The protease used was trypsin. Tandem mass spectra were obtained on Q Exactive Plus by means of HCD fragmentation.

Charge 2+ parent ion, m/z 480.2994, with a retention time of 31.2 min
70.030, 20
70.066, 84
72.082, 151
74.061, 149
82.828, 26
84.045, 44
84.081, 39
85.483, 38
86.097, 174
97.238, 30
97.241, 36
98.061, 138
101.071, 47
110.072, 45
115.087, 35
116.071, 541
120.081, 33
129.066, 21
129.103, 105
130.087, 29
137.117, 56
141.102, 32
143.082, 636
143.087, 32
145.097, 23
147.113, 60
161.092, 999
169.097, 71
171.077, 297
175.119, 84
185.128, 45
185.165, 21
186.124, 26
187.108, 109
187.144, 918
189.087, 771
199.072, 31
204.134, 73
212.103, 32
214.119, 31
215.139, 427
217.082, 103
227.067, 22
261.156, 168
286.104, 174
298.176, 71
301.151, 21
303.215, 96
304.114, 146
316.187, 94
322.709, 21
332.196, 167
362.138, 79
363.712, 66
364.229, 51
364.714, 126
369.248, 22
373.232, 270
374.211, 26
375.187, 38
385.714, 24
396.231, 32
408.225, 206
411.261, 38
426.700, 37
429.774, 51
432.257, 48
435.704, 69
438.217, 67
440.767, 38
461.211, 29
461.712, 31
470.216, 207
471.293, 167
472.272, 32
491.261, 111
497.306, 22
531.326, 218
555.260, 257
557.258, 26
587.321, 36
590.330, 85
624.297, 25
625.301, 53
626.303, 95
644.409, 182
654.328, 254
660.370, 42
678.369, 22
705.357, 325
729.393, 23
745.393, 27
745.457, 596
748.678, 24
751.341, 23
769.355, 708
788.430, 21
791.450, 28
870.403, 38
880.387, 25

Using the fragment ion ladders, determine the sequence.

The precursor is at m/z 480.2994, its charge is 2+, and its neutral mass is 958.584 Da.

y ladder as read from the C-terminus, with water plus a proton (19.018) as the base:
y1 175.119: +156.101 = R
y2 303.215: +128.096 = K
y3 432.257: +129.042 = E
y4 531.326: +99.069 = V
y5 644.409: +113.083 = L/I
y6 745.457: +101.048 = T
Delta mass, final y ion to intact peptide (MH+): 214.13 = a gap that fits L/I + T (order open)

b ions, from the N-terminus, starting at a proton (1.007):
b2 215.139: +214.132 = a gap that fits L/I + T (order open)
b3 316.187: +101.048 = T

From these steps alone: [214.132 Da]TLVEKR. Mass does not tell L from I, so L stands for either.

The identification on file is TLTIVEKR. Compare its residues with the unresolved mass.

214.132: TL, 214.132 by calculation
Total: 958.581 Da calculated, 958.584 Da from the precursor.

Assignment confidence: confident, 99%
Explained peaks:
* 175.119 = y1
* 303.215 = y2
* 432.257 = y3
* 531.326 = y4
* 644.409 = y5
* 322.709 = y5^2
* 745.457 = y6
* 373.232 = y6^2
* 429.774 = y7^2
* 215.139 = b2
* 316.187 = b3
* 364.229 = y6-18^2
* 298.176 = b3-18
* 411.261 = b4-18
* 74.061 = a1
* 187.144 = a2
* 471.293 = precursor-18^2
* 72.082 = imm(V)
* 84.045 = imm(E-18)
* 84.081 = imm(K-17)
* 86.097 = imm(L/I)
Further peaks fit a co-eluting peptide: STDVM(ox)FGGK, 2+, precursor 479.22. Ions: y1 147.113, b2 189.087, y2 204.134, y3 261.156, b3 304.114, y4 408.225, y5 555.260, y6 654.328, y7 769.355, y8 870.403